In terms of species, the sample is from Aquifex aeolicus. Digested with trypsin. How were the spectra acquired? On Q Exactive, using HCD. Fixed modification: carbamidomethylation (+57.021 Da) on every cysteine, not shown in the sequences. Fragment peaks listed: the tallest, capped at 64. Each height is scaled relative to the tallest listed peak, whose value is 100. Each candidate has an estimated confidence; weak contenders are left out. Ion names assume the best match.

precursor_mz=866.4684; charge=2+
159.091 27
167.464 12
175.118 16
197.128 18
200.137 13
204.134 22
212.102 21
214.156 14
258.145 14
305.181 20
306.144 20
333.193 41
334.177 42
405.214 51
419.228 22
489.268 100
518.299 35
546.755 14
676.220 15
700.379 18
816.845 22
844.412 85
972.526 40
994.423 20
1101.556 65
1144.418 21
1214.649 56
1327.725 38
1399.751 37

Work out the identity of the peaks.
y_2 +WK (333.19), y_8 (972.53), y_9 +E (1101.56), y_10 +I (1214.65), y_11 +L (1327.73), b_3 +VAY (334.18), b_4 +A (405.21), b_5 +L (518.30), b_13 (1399.75), b_13^2 (700.38), internal EK (258.15), internal AYA (306.14), internal AYAL (419.23), immonium W (159.09)

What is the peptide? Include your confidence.
VAYALIEKPEEGVWK, confident

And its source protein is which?
Uncharacterized protein (aq_1630, O67552), residues 253 to 267.

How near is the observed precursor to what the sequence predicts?
Calculated m/z: 866.4694; error: -1.2 ppm.

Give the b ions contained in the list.
b3, b4, b5 and b13.